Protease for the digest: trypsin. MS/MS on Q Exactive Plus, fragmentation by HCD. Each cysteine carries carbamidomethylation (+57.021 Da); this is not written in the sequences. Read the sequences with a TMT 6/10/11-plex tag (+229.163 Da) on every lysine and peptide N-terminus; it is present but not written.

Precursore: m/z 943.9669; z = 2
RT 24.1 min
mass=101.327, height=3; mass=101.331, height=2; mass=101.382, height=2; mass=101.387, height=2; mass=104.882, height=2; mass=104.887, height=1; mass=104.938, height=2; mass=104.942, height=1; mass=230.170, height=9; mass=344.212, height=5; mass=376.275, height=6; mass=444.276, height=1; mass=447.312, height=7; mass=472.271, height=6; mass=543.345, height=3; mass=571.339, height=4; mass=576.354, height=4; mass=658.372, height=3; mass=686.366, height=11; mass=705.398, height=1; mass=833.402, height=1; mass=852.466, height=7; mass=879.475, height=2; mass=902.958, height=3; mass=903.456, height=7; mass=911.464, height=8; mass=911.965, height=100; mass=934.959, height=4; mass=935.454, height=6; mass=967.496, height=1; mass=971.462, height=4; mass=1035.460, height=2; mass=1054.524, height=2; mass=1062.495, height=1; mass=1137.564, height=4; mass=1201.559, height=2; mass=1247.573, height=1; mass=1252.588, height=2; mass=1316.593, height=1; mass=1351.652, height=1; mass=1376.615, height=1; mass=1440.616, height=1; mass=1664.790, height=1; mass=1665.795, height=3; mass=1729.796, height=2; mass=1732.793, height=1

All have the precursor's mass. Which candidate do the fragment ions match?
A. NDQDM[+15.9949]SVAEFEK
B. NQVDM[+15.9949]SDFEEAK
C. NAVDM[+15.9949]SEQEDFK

NQVDM[+15.9949]SDFEEAK (B).

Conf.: confident
Fragment annotation: 376.275 [y_1], 447.312 [y_2], 576.354 [y_3], 705.398 [y_4], 852.466 [y_5], 967.496 [y_6], 1054.524 [y_7], 1201.559 [y_8], 1316.593 [y_9], 344.212 [b_1], 472.271 [b_2], 571.339 [b_3], 686.366 [b_4], 833.402 [b_5], 1035.460 [b_7], 1440.616 [b_10], 1137.564 [y_8-CH4SO], 1252.588 [y_9-CH4SO], 1351.652 [y_10-CH4SO], 971.462 [b_7-CH4SO], 1247.573 [b_9-CH4SO], 1376.615 [b_10-CH4SO], 444.276 [a_2], 543.345 [a_3], 658.372 [a_4], 911.965 [precursor-CH4SO++], 934.959 [precursor-H2O++], 935.454 [precursor-NH3++], 230.170 [intact tag]